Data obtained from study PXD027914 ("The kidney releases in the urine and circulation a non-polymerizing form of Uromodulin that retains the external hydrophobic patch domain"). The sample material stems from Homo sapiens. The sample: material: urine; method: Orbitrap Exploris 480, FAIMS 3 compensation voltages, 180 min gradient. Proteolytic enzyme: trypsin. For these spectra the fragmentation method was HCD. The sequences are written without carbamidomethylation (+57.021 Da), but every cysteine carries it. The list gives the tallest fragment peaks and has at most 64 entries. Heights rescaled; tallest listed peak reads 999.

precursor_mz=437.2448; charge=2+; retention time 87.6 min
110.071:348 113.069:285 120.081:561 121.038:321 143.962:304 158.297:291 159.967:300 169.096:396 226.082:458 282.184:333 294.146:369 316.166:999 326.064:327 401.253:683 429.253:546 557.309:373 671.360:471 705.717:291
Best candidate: FPAIQNLA
Posterior probability: 90%
Could also be: none
Mass error: -0.6 ppm
Cleavages seen: 4 of 7
Taxon: Homo sapiens
Stretches of unproven order: F1-A3, L7-A8
Peak assignments: 120.081 [Imm-F], 282.184 [internal-PAI], 316.166 [b3], 401.253 [a4], 429.253 [b4], 557.309 [b5], 671.360 [b6]